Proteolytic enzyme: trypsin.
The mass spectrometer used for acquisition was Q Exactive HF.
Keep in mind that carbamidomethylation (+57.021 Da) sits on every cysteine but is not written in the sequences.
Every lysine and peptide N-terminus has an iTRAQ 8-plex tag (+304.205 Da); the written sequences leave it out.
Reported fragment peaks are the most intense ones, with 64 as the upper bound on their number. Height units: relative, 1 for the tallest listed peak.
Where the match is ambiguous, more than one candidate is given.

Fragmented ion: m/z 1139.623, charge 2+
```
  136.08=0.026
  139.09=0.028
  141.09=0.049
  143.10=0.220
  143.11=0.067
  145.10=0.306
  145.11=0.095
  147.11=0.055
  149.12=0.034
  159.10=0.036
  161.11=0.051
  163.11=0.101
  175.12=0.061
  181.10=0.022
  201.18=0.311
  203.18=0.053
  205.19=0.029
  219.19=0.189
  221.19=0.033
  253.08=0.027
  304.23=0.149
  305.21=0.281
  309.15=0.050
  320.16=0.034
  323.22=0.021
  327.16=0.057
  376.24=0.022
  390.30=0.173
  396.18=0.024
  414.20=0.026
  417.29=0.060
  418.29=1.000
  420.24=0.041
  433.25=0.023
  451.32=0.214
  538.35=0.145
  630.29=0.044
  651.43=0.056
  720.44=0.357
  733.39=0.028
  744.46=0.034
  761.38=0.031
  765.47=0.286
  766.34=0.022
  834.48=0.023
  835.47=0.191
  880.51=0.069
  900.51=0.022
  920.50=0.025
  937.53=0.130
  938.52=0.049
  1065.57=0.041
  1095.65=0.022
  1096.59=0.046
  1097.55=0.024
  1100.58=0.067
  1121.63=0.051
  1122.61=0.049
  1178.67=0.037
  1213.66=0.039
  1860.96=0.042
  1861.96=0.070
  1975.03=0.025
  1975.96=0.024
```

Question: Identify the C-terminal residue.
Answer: Lysine, K.

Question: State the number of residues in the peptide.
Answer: A total of 15 residues.

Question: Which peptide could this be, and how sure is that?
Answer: LPTQSSFLYGN[Deamidated]NISK
Est. probability: 98%

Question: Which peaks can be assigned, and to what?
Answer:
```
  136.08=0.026 Imm-Y
  139.09=0.028 ?
  141.09=0.049 ?
  143.10=0.220 ?
  143.11=0.067 ?
  145.10=0.306 ?
  145.11=0.095 ?
  147.11=0.055 ?
  149.12=0.034 ?
  159.10=0.036 ?
  161.11=0.051 ?
  163.11=0.101 ?
  175.12=0.061 ?
  181.10=0.022 ?
  201.18=0.311 ?
  203.18=0.053 ?
  205.19=0.029 ?
  219.19=0.189 ?
  221.19=0.033 ?
  253.08=0.027 ?
  304.23=0.149 ?
  305.21=0.281 cleaved tag
  309.15=0.050 internal-PTQ-H2O
  320.16=0.034 ?
  323.22=0.021 ?
  327.16=0.057 internal-PTQ
  376.24=0.022 ?
  390.30=0.173 a1
  396.18=0.024 ?
  414.20=0.026 internal-PTQS
  417.29=0.060 ?
  418.29=1.000 b1
  420.24=0.041 ?
  433.25=0.023 ?
  451.32=0.214 y1
  538.35=0.145 y2
  630.29=0.044 ?
  651.43=0.056 y3
  720.44=0.357 ?
  733.39=0.028 ?
  744.46=0.034 b4
  761.38=0.031 ?
  765.47=0.286 y4
  766.34=0.022 ?
  834.48=0.023 ?
  835.47=0.191 ?
  880.51=0.069 y5
  900.51=0.022 b6-H2O
  920.50=0.025 y6-NH3
  937.53=0.130 y6
  938.52=0.049 ?
  1065.57=0.041 b7
  1095.65=0.022 ?
  1096.59=0.046 ?
  1097.55=0.024 ?
  1100.58=0.067 y7
  1121.63=0.051 ?
  1122.61=0.049 ?
  1178.67=0.037 b8
  1213.66=0.039 y8
  1860.96=0.042 y14
  1861.96=0.070 y14 isotope
  1975.03=0.025 ?
  1975.96=0.024 ?
```

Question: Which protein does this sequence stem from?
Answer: NAD(P) transhydrogenase, mitochondrial (C7M84_023455, A0A3R7QM12), residues 380 to 394 (other genes whose proteins hold it: 1).

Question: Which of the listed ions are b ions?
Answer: b1, b4, b7 and b8.